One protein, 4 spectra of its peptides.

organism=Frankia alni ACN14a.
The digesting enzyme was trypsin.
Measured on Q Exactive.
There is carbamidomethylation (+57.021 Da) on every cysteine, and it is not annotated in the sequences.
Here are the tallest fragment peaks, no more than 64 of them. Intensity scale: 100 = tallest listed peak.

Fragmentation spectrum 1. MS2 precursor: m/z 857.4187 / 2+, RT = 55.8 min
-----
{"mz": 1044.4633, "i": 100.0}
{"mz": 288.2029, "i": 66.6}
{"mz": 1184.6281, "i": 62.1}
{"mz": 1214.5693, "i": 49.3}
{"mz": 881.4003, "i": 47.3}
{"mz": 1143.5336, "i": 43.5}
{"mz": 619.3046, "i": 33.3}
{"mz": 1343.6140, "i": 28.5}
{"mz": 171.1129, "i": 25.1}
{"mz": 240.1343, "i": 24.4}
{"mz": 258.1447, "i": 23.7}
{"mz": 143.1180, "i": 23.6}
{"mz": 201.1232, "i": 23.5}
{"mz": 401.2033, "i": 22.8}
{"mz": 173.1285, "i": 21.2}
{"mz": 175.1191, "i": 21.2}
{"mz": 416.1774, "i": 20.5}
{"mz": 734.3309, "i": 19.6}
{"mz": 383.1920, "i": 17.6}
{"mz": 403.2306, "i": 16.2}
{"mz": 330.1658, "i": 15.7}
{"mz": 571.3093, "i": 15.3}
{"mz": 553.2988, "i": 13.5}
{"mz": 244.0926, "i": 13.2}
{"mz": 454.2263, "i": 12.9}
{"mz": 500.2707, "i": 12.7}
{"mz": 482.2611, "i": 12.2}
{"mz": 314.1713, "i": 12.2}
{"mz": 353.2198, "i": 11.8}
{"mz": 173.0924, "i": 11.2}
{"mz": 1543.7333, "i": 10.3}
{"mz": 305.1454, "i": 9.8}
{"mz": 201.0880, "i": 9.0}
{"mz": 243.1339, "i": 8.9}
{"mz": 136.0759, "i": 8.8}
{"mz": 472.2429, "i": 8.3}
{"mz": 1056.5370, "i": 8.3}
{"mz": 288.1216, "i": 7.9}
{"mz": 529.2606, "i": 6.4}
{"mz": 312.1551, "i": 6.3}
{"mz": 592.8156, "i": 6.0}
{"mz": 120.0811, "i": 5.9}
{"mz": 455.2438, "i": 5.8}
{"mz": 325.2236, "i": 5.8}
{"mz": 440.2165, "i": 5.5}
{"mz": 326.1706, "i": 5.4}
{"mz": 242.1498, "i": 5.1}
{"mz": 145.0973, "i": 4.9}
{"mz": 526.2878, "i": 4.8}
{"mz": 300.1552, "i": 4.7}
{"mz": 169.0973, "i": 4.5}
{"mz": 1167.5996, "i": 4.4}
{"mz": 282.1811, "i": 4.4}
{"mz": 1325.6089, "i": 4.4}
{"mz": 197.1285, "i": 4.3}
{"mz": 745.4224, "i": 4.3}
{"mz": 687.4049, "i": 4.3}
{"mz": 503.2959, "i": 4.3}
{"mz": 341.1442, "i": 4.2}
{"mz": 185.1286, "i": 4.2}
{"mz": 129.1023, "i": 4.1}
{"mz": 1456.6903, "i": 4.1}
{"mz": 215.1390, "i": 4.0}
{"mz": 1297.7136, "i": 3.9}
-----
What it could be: {"AVSLEAVYFDTDDLR": 0.99}
Labelled peaks:
-----
{"mz": 1044.4633, "i": 100.0} = y8
{"mz": 288.2029, "i": 66.6} = y2
{"mz": 1184.6281, "i": 62.1} = ?
{"mz": 1214.5693, "i": 49.3} = y10
{"mz": 881.4003, "i": 47.3} = y7
{"mz": 1143.5336, "i": 43.5} = y9
{"mz": 619.3046, "i": 33.3} = y5
{"mz": 1343.6140, "i": 28.5} = y11
{"mz": 171.1129, "i": 25.1} = b2
{"mz": 240.1343, "i": 24.4} = b3-H2O
{"mz": 258.1447, "i": 23.7} = b3
{"mz": 143.1180, "i": 23.6} = a2
{"mz": 201.1232, "i": 23.5} = internal-SL
{"mz": 401.2033, "i": 22.8} = internal-SLEA
{"mz": 173.1285, "i": 21.2} = internal-SL-CO
{"mz": 175.1191, "i": 21.2} = y1
{"mz": 416.1774, "i": 20.5} = ?
{"mz": 734.3309, "i": 19.6} = y6
{"mz": 383.1920, "i": 17.6} = ?
{"mz": 403.2306, "i": 16.2} = y3
{"mz": 330.1658, "i": 15.7} = internal-SLE
{"mz": 571.3093, "i": 15.3} = b6
{"mz": 553.2988, "i": 13.5} = b6-H2O
{"mz": 244.0926, "i": 13.2} = ?
{"mz": 454.2263, "i": 12.9} = ?
{"mz": 500.2707, "i": 12.7} = b5
{"mz": 482.2611, "i": 12.2} = b5-H2O
{"mz": 314.1713, "i": 12.2} = internal-LEA
{"mz": 353.2198, "i": 11.8} = b4-H2O
{"mz": 173.0924, "i": 11.2} = internal-EA-CO
{"mz": 1543.7333, "i": 10.3} = y13
{"mz": 305.1454, "i": 9.8} = ?
{"mz": 201.0880, "i": 9.0} = internal-EA
{"mz": 243.1339, "i": 8.9} = internal-LE
{"mz": 136.0759, "i": 8.8} = Y immonium
{"mz": 472.2429, "i": 8.3} = ?
{"mz": 1056.5370, "i": 8.3} = ?
{"mz": 288.1216, "i": 7.9} = ?
{"mz": 529.2606, "i": 6.4} = ?
{"mz": 312.1551, "i": 6.3} = internal-SLE-H2O
{"mz": 592.8156, "i": 6.0} = ?
{"mz": 120.0811, "i": 5.9} = F immonium
{"mz": 455.2438, "i": 5.8} = ?
{"mz": 325.2236, "i": 5.8} = ?
{"mz": 440.2165, "i": 5.5} = ?
{"mz": 326.1706, "i": 5.4} = ?
{"mz": 242.1498, "i": 5.1} = ?
{"mz": 145.0973, "i": 4.9} = ?
{"mz": 526.2878, "i": 4.8} = ?
{"mz": 300.1552, "i": 4.7} = internal-EAV
{"mz": 169.0973, "i": 4.5} = ?
{"mz": 1167.5996, "i": 4.4} = ?
{"mz": 282.1811, "i": 4.4} = ?
{"mz": 1325.6089, "i": 4.4} = y11-H2O
{"mz": 197.1285, "i": 4.3} = ?
{"mz": 745.4224, "i": 4.3} = ?
{"mz": 687.4049, "i": 4.3} = ?
{"mz": 503.2959, "i": 4.3} = ?
{"mz": 341.1442, "i": 4.2} = ?
{"mz": 185.1286, "i": 4.2} = ?
{"mz": 129.1023, "i": 4.1} = ?
{"mz": 1456.6903, "i": 4.1} = y12
{"mz": 215.1390, "i": 4.0} = internal-LE-CO
{"mz": 1297.7136, "i": 3.9} = ?
-----

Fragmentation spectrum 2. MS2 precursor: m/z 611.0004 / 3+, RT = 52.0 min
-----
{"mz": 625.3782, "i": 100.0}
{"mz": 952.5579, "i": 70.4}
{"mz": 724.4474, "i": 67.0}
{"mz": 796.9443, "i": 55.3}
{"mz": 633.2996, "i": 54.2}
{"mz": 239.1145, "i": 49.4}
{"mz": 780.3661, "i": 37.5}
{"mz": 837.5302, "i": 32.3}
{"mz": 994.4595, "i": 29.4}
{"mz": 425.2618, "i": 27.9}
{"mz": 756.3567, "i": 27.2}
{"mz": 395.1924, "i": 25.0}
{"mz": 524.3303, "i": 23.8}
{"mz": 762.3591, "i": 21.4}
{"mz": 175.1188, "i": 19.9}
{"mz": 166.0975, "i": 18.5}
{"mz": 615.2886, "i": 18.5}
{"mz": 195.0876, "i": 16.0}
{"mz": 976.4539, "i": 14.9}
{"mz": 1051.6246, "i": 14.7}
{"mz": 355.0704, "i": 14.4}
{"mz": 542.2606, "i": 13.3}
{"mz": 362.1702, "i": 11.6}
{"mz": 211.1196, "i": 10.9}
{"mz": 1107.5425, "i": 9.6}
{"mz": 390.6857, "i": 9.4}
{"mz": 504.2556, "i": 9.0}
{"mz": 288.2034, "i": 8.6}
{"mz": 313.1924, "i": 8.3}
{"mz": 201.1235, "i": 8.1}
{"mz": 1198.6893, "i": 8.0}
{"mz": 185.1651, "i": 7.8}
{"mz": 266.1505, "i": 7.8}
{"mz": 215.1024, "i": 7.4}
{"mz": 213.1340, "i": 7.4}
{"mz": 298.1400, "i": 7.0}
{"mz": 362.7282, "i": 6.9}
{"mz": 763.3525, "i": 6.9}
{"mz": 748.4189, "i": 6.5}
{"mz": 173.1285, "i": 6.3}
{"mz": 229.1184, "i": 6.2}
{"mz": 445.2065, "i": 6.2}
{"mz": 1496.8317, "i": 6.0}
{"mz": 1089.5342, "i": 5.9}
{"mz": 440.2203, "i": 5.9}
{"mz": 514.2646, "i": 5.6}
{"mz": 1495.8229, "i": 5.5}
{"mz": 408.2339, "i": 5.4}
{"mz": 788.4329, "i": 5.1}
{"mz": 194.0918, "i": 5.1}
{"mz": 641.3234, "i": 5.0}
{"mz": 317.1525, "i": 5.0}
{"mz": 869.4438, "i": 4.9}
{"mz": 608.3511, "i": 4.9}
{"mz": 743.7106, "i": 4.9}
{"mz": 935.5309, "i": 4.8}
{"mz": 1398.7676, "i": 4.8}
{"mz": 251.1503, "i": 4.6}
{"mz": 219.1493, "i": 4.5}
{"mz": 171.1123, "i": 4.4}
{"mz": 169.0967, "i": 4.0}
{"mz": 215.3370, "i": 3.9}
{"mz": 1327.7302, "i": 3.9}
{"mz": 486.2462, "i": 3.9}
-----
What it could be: {"HTPPAEFVDLVTVHLR": 0.99}
Labelled peaks:
-----
{"mz": 625.3782, "i": 100.0} = y5
{"mz": 952.5579, "i": 70.4} = y8
{"mz": 724.4474, "i": 67.0} = y6
{"mz": 796.9443, "i": 55.3} = y14++
{"mz": 633.2996, "i": 54.2} = b6
{"mz": 239.1145, "i": 49.4} = b2
{"mz": 780.3661, "i": 37.5} = b7
{"mz": 837.5302, "i": 32.3} = y7
{"mz": 994.4595, "i": 29.4} = b9
{"mz": 425.2618, "i": 27.9} = y3
{"mz": 756.3567, "i": 27.2} = ?
{"mz": 395.1924, "i": 25.0} = internal-PPAE
{"mz": 524.3303, "i": 23.8} = y4
{"mz": 762.3591, "i": 21.4} = b7-H2O
{"mz": 175.1188, "i": 19.9} = y1
{"mz": 166.0975, "i": 18.5} = ?
{"mz": 615.2886, "i": 18.5} = b6-H2O
{"mz": 195.0876, "i": 16.0} = ?
{"mz": 976.4539, "i": 14.9} = b9-H2O
{"mz": 1051.6246, "i": 14.7} = y9
{"mz": 355.0704, "i": 14.4} = ?
{"mz": 542.2606, "i": 13.3} = internal-PPAEF
{"mz": 362.1702, "i": 11.6} = internal-FVD
{"mz": 211.1196, "i": 10.9} = a2
{"mz": 1107.5425, "i": 9.6} = b10
{"mz": 390.6857, "i": 9.4} = b7++
{"mz": 504.2556, "i": 9.0} = b5
{"mz": 288.2034, "i": 8.6} = y2
{"mz": 313.1924, "i": 8.3} = y5++
{"mz": 201.1235, "i": 8.1} = internal-VT
{"mz": 1198.6893, "i": 8.0} = y10
{"mz": 185.1651, "i": 7.8} = ?
{"mz": 266.1505, "i": 7.8} = internal-PPA
{"mz": 215.1024, "i": 7.4} = internal-VD
{"mz": 213.1340, "i": 7.4} = y3++
{"mz": 298.1400, "i": 7.0} = internal-PAE
{"mz": 362.7282, "i": 6.9} = y6++
{"mz": 763.3525, "i": 6.9} = ?
{"mz": 748.4189, "i": 6.5} = y13++
{"mz": 173.1285, "i": 6.3} = internal-VT-CO
{"mz": 229.1184, "i": 6.2} = internal-DL
{"mz": 445.2065, "i": 6.2} = internal-PAEF
{"mz": 1496.8317, "i": 6.0} = y13 M+1
{"mz": 1089.5342, "i": 5.9} = b10-H2O
{"mz": 440.2203, "i": 5.9} = b8++
{"mz": 514.2646, "i": 5.6} = ?
{"mz": 1495.8229, "i": 5.5} = y13
{"mz": 408.2339, "i": 5.4} = y3-NH3
{"mz": 788.4329, "i": 5.1} = y14-NH3++
{"mz": 194.0918, "i": 5.1} = ?
{"mz": 641.3234, "i": 5.0} = ?
{"mz": 317.1525, "i": 5.0} = b6++
{"mz": 869.4438, "i": 4.9} = ?
{"mz": 608.3511, "i": 4.9} = y5-NH3
{"mz": 743.7106, "i": 4.9} = ?
{"mz": 935.5309, "i": 4.8} = y8-NH3
{"mz": 1398.7676, "i": 4.8} = y12
{"mz": 251.1503, "i": 4.6} = internal-HL
{"mz": 219.1493, "i": 4.5} = ?
{"mz": 171.1123, "i": 4.4} = ?
{"mz": 169.0967, "i": 4.0} = internal-PA
{"mz": 215.3370, "i": 3.9} = ?
{"mz": 1327.7302, "i": 3.9} = y11
{"mz": 486.2462, "i": 3.9} = b5-H2O
-----

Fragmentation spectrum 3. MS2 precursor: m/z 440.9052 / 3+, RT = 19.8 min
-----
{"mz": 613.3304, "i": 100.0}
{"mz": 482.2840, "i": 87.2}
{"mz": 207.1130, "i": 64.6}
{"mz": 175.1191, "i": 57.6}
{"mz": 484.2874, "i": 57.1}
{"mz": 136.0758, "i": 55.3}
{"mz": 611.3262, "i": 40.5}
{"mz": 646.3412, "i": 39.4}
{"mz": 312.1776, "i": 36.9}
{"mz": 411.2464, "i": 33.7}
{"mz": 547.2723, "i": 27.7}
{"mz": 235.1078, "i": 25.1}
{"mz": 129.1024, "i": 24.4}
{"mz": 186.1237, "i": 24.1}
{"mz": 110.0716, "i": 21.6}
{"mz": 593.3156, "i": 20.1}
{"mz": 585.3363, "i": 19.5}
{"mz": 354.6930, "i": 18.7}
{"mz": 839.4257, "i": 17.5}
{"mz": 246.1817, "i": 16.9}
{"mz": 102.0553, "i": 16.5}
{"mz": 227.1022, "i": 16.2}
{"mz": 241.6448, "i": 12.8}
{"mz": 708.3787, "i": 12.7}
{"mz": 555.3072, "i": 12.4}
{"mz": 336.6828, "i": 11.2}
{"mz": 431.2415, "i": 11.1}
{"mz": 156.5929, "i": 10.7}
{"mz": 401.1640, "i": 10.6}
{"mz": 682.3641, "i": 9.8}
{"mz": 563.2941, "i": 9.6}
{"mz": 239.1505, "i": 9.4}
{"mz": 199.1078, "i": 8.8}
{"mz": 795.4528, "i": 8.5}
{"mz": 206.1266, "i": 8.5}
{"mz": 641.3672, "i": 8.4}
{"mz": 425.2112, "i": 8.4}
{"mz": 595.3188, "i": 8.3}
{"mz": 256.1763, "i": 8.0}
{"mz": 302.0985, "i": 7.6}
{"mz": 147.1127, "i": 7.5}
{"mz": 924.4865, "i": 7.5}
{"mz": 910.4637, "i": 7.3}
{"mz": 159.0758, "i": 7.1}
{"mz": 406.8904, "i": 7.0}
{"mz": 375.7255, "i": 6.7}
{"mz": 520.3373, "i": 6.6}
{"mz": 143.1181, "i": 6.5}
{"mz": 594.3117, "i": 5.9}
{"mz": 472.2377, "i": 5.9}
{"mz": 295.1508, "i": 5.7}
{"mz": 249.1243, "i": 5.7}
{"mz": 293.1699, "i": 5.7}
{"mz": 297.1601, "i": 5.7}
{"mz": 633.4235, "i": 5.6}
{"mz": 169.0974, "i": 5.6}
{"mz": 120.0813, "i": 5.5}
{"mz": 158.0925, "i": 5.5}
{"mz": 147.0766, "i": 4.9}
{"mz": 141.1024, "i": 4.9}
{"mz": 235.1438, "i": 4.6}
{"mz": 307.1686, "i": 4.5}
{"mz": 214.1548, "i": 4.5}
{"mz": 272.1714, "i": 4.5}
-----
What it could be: {"VRLDEPEAVHR": 0.99}
Labelled peaks:
-----
{"mz": 613.3304, "i": 100.0} = b5
{"mz": 482.2840, "i": 87.2} = y4
{"mz": 207.1130, "i": 64.6} = ?
{"mz": 175.1191, "i": 57.6} = y1
{"mz": 484.2874, "i": 57.1} = b4
{"mz": 136.0758, "i": 55.3} = ?
{"mz": 611.3262, "i": 40.5} = y5
{"mz": 646.3412, "i": 39.4} = ?
{"mz": 312.1776, "i": 36.9} = y2
{"mz": 411.2464, "i": 33.7} = y3
{"mz": 547.2723, "i": 27.7} = ?
{"mz": 235.1078, "i": 25.1} = ?
{"mz": 129.1024, "i": 24.4} = ?
{"mz": 186.1237, "i": 24.1} = ?
{"mz": 110.0716, "i": 21.6} = H immonium
{"mz": 593.3156, "i": 20.1} = y5-H2O
{"mz": 585.3363, "i": 19.5} = a5
{"mz": 354.6930, "i": 18.7} = y6++
{"mz": 839.4257, "i": 17.5} = b7
{"mz": 246.1817, "i": 16.9} = ?
{"mz": 102.0553, "i": 16.5} = E immonium
{"mz": 227.1022, "i": 16.2} = internal-EP
{"mz": 241.6448, "i": 12.8} = y4++
{"mz": 708.3787, "i": 12.7} = y6
{"mz": 555.3072, "i": 12.4} = ?
{"mz": 336.6828, "i": 11.2} = ?
{"mz": 431.2415, "i": 11.1} = ?
{"mz": 156.5929, "i": 10.7} = y2++
{"mz": 401.1640, "i": 10.6} = ?
{"mz": 682.3641, "i": 9.8} = ?
{"mz": 563.2941, "i": 9.6} = ?
{"mz": 239.1505, "i": 9.4} = b2-NH3
{"mz": 199.1078, "i": 8.8} = internal-EP-CO
{"mz": 795.4528, "i": 8.5} = ?
{"mz": 206.1266, "i": 8.5} = y3++
{"mz": 641.3672, "i": 8.4} = ?
{"mz": 425.2112, "i": 8.4} = ?
{"mz": 595.3188, "i": 8.3} = b5-H2O
{"mz": 256.1763, "i": 8.0} = b2
{"mz": 302.0985, "i": 7.6} = ?
{"mz": 147.1127, "i": 7.5} = ?
{"mz": 924.4865, "i": 7.5} = ?
{"mz": 910.4637, "i": 7.3} = b8
{"mz": 159.0758, "i": 7.1} = ?
{"mz": 406.8904, "i": 7.0} = ?
{"mz": 375.7255, "i": 6.7} = ?
{"mz": 520.3373, "i": 6.6} = ?
{"mz": 143.1181, "i": 6.5} = ?
{"mz": 594.3117, "i": 5.9} = ?
{"mz": 472.2377, "i": 5.9} = ?
{"mz": 295.1508, "i": 5.7} = y2-NH3
{"mz": 249.1243, "i": 5.7} = ?
{"mz": 293.1699, "i": 5.7} = ?
{"mz": 297.1601, "i": 5.7} = y5-H2O++
{"mz": 633.4235, "i": 5.6} = ?
{"mz": 169.0974, "i": 5.6} = ?
{"mz": 120.0813, "i": 5.5} = ?
{"mz": 158.0925, "i": 5.5} = y1-NH3
{"mz": 147.0766, "i": 4.9} = ?
{"mz": 141.1024, "i": 4.9} = ?
{"mz": 235.1438, "i": 4.6} = ?
{"mz": 307.1686, "i": 4.5} = b5++
{"mz": 214.1548, "i": 4.5} = ?
{"mz": 272.1714, "i": 4.5} = ?
-----

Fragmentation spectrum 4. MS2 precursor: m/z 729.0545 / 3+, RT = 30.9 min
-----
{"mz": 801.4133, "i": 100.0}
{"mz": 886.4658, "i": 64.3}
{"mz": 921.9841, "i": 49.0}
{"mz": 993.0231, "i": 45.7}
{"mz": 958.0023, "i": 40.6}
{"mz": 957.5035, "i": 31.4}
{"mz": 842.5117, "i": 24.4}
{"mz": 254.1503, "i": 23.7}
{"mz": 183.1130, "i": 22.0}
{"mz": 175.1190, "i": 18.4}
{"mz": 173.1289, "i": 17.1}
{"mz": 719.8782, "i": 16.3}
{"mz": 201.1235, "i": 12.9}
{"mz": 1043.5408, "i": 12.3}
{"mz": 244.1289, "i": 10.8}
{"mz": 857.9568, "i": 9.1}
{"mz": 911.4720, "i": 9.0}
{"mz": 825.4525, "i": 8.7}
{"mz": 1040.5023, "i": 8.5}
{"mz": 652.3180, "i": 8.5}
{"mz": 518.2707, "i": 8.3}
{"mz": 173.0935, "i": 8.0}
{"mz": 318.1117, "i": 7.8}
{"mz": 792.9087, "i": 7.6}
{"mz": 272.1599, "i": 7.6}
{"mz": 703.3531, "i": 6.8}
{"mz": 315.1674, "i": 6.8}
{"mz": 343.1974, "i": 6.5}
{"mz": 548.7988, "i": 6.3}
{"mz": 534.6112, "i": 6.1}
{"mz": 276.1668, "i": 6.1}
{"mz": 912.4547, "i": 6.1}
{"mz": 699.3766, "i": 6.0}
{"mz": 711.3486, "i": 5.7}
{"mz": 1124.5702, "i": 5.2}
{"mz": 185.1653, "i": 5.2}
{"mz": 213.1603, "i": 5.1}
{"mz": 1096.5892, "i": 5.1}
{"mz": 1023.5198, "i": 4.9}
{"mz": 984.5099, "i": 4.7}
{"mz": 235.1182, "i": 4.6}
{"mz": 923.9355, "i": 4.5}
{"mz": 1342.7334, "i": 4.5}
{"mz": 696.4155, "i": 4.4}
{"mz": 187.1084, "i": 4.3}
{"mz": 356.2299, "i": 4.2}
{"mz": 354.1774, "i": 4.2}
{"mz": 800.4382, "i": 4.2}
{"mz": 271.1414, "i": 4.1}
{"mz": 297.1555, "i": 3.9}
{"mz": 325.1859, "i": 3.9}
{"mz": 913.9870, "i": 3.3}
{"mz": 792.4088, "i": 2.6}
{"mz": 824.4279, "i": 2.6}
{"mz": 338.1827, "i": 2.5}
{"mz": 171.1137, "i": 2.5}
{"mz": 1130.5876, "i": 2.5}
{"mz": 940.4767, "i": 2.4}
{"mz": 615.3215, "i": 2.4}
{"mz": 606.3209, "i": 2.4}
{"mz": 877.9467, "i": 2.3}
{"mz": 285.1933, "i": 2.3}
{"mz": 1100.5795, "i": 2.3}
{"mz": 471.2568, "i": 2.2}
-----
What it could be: {"VTAAAGLPVGHDRDELLHSAR": 0.99}
Labelled peaks:
-----
{"mz": 801.4133, "i": 100.0} = y14++
{"mz": 886.4658, "i": 64.3} = y16++
{"mz": 921.9841, "i": 49.0} = y17++
{"mz": 993.0231, "i": 45.7} = y19++
{"mz": 958.0023, "i": 40.6} = y18++ M+1
{"mz": 957.5035, "i": 31.4} = y18++
{"mz": 842.5117, "i": 24.4} = ?
{"mz": 254.1503, "i": 23.7} = b3-H2O
{"mz": 183.1130, "i": 22.0} = b2-H2O
{"mz": 175.1190, "i": 18.4} = y1
{"mz": 173.1289, "i": 17.1} = a2
{"mz": 719.8782, "i": 16.3} = ?
{"mz": 201.1235, "i": 12.9} = b2
{"mz": 1043.5408, "i": 12.3} = y20++
{"mz": 244.1289, "i": 10.8} = internal-TAA
{"mz": 857.9568, "i": 9.1} = y15++
{"mz": 911.4720, "i": 9.0} = ?
{"mz": 825.4525, "i": 8.7} = y7
{"mz": 1040.5023, "i": 8.5} = ?
{"mz": 652.3180, "i": 8.5} = ?
{"mz": 518.2707, "i": 8.3} = ?
{"mz": 173.0935, "i": 8.0} = internal-TA
{"mz": 318.1117, "i": 7.8} = ?
{"mz": 792.9087, "i": 7.6} = b16-H2O++
{"mz": 272.1599, "i": 7.6} = b3
{"mz": 703.3531, "i": 6.8} = y12++
{"mz": 315.1674, "i": 6.8} = internal-TAAA
{"mz": 343.1974, "i": 6.5} = b4
{"mz": 548.7988, "i": 6.3} = y9++
{"mz": 534.6112, "i": 6.1} = ?
{"mz": 276.1668, "i": 6.1} = ?
{"mz": 912.4547, "i": 6.1} = ?
{"mz": 699.3766, "i": 6.0} = ?
{"mz": 711.3486, "i": 5.7} = ?
{"mz": 1124.5702, "i": 5.2} = ?
{"mz": 185.1653, "i": 5.2} = ?
{"mz": 213.1603, "i": 5.1} = ?
{"mz": 1096.5892, "i": 5.1} = y9
{"mz": 1023.5198, "i": 4.9} = ?
{"mz": 984.5099, "i": 4.7} = y19-NH3++
{"mz": 235.1182, "i": 4.6} = ?
{"mz": 923.9355, "i": 4.5} = ?
{"mz": 1342.7334, "i": 4.5} = ?
{"mz": 696.4155, "i": 4.4} = y6
{"mz": 187.1084, "i": 4.3} = ?
{"mz": 356.2299, "i": 4.2} = ?
{"mz": 354.1774, "i": 4.2} = ?
{"mz": 800.4382, "i": 4.2} = ?
{"mz": 271.1414, "i": 4.1} = internal-AAAG
{"mz": 297.1555, "i": 3.9} = ?
{"mz": 325.1859, "i": 3.9} = b4-H2O
{"mz": 913.9870, "i": 3.3} = ?
{"mz": 792.4088, "i": 2.6} = y14-H2O++
{"mz": 824.4279, "i": 2.6} = ?
{"mz": 338.1827, "i": 2.5} = internal-LHS
{"mz": 171.1137, "i": 2.5} = internal-GL
{"mz": 1130.5876, "i": 2.5} = ?
{"mz": 940.4767, "i": 2.4} = y8
{"mz": 615.3215, "i": 2.4} = ?
{"mz": 606.3209, "i": 2.4} = ?
{"mz": 877.9467, "i": 2.3} = y16-NH3++
{"mz": 285.1933, "i": 2.3} = ?
{"mz": 1100.5795, "i": 2.3} = ?
{"mz": 471.2568, "i": 2.2} = b6
-----

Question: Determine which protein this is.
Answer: CHAD domain-containing protein (FRAAL0601, Q0RT28).

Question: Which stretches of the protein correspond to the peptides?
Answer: AVSLEAVYFDTDDLR (37-51), HTPPAEFVDLVTVHLR (103-118), VRLDEPEAVHR (254-264), VTAAAGLPVGHDRDELLHSAR (401-421).

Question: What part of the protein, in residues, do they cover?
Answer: Sequence coverage: 63/522 residues, 12%.